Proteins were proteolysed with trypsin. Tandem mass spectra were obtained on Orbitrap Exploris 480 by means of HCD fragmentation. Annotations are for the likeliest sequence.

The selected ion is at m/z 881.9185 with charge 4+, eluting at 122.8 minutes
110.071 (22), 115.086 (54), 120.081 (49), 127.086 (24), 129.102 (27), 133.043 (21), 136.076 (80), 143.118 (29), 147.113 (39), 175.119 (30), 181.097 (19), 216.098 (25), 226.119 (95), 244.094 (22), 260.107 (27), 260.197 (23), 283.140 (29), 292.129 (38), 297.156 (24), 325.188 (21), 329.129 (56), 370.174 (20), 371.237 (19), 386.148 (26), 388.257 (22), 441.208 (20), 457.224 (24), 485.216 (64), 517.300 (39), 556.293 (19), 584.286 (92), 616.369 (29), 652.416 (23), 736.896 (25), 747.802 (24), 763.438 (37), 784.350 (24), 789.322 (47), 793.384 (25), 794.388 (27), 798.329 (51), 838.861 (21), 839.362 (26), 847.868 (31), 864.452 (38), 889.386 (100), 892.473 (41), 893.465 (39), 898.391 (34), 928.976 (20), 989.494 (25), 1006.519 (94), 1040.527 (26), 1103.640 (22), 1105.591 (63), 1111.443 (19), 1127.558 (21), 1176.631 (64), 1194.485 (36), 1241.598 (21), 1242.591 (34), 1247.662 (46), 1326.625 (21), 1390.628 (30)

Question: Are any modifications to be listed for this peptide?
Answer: Yes, it has carbamidomethylation on C1 and carbamidomethylation on C9.

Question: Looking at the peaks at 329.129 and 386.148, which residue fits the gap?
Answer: Here the gap is 57.019, a match for glycine (G) with its residue mass of 57.021.

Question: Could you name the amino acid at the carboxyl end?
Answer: It is lysine (K).

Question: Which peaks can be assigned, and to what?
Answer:
ion	m/z
y1 +K	147.113
y2 +L	260.197
y3 +Q	388.257
y4 +E	517.300
y5 +V	616.369
y6 +F	763.438
y7 +E	892.473
y8 +N	1006.519
y9 +V	1105.591
y10 +A	1176.631
y11 +A	1247.662
y13^2 +PQ	736.896
b3 +C[Carbamidomethyl]PA	329.129
b4 +G	386.148
b5 +V	485.216
b6 +V	584.286
b14^2	747.802
b15^2 +T	798.329
b16^2 +V	847.868
b17^2 +T	898.391
y1-H2O	129.102
y8-NH3	989.494
b15-H2O^2	789.322
b16-H2O^2	838.861
b16-NH3^2	839.362
b17-H2O^2	889.386
a1	133.043
a5	457.224
a6	556.293
NE-CO internal	216.098
PQ internal	226.119
NE internal	244.094
GPQ internal	283.140
PQA internal	297.156
PAGV internal	325.188
SGPQ internal	370.174
immonium H	110.071
immonium F	120.081

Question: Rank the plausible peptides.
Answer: C[Carbamidomethyl]PAGVVPAC[Carbamidomethyl]HNSEDTVTISGPQAAVNEFVEQLK (probable, 90%)

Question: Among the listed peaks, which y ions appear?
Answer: y1, y2, y3, y4, y5, y6, y7, y8, y9, y10, y11 and y13.